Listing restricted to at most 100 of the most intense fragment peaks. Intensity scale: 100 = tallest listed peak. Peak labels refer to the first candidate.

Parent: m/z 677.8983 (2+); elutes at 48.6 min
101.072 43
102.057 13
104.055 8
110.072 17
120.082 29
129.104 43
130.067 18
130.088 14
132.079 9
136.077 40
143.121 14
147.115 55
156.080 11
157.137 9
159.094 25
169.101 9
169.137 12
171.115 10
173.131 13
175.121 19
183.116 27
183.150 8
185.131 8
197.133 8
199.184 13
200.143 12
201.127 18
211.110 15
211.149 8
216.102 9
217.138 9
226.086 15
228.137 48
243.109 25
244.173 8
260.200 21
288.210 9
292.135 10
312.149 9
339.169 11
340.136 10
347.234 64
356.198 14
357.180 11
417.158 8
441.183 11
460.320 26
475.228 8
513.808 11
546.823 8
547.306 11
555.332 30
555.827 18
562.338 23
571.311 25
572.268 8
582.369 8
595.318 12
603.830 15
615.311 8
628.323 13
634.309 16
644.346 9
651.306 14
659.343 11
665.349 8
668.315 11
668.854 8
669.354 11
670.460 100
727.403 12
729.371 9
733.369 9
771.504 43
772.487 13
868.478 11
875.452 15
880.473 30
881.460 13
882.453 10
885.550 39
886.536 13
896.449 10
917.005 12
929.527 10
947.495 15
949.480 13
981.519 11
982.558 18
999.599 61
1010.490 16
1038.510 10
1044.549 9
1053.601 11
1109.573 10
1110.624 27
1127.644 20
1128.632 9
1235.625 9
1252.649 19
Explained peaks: 101.072 (immonium Q) | 129.104 (y1-18) | 130.088 (y1-17) | 147.115 (y1) | 200.143 (a2) | 211.110 (b2-17) | 228.137 (b2) | 260.200 (y2) | 339.169 (b3-17) | 347.234 (y3) | 356.198 (b3) | 460.320 (y4) | 555.332 (y10-18^2+) | 555.827 (y10-17^2+) | 668.315 (b6-17) | 670.460 (y6) | 771.504 (y7) | 885.550 (y8) | 982.558 (y9-17) | 999.599 (y9) | 1110.624 (y10-17) | 1127.644 (y10)
Assignment: LNQNNTPLLSLK 0.99
Molecular formula: C59H103N17O19 | Calculated monoisotopic mass: 1353.7616 Da | Bonds covered: 9 of 11 | From protein: Two pore channel protein 1 (TPCN1, Q9ULQ1) | Taxon: Homo sapiens

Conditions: Organism of origin: Homo sapiens. Experimental condition: strain: HK-2; material: cells; treatment: sodium oxalate. Proteolysis: trypsin. Instrument: Q Exactive (fragmentation by HCD).